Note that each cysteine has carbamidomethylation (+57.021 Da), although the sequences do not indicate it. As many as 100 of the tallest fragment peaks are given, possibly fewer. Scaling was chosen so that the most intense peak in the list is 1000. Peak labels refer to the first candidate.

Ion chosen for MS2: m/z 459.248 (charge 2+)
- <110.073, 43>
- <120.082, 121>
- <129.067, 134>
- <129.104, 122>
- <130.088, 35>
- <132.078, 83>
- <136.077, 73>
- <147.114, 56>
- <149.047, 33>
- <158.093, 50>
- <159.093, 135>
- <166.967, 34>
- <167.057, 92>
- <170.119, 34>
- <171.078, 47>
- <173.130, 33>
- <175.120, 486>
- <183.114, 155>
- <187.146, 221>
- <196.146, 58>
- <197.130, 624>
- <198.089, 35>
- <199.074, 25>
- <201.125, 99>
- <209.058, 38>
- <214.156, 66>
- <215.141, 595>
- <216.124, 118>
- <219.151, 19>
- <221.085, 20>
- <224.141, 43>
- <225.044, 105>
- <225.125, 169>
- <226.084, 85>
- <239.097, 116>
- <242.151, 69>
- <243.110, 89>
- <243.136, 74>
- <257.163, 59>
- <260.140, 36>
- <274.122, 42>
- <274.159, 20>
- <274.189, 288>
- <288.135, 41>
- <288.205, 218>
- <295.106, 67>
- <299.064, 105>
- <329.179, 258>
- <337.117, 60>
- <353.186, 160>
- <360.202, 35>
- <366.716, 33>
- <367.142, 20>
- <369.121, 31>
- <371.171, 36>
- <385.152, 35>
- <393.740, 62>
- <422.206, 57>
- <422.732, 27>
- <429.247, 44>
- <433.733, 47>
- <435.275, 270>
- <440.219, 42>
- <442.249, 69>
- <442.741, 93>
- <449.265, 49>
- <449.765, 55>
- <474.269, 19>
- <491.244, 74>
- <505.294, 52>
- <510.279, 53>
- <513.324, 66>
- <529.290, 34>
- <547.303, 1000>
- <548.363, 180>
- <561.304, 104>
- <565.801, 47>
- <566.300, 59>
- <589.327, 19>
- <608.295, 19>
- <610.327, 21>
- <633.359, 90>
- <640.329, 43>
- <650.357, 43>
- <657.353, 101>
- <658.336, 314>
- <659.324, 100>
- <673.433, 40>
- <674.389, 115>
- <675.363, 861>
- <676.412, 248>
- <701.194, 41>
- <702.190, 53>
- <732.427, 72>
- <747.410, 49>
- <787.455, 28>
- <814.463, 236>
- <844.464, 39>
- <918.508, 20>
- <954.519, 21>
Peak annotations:
* 175.120 = y1
* 274.189 = y2
* 547.303 = y4
* 675.363 = y5
* 243.136 = b2
* 158.093 = y1-NH3
* 257.163 = y2-NH3
* 529.290 = y4-H2O
* 657.353 = y5-H2O
* 658.336 = y5-NH3
* 329.179 = y5-H2O++
* 225.125 = b2-H2O
* 353.186 = b3-H2O
* 440.219 = b4-H2O
* 215.141 = a2
* 214.156 = int(IQ-CO)
* 242.151 = int(IQ)
* 274.122 = int(SW)
* 159.093 = Imm-W
Peptide matches: {"EIQSWVR": "tentative, 45%", "ELQSWVR": "tentative, 45%"}

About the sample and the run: In terms of species, the sample is from Homo sapiens. Digest: trypsin. Peptide fragmentation: HCD.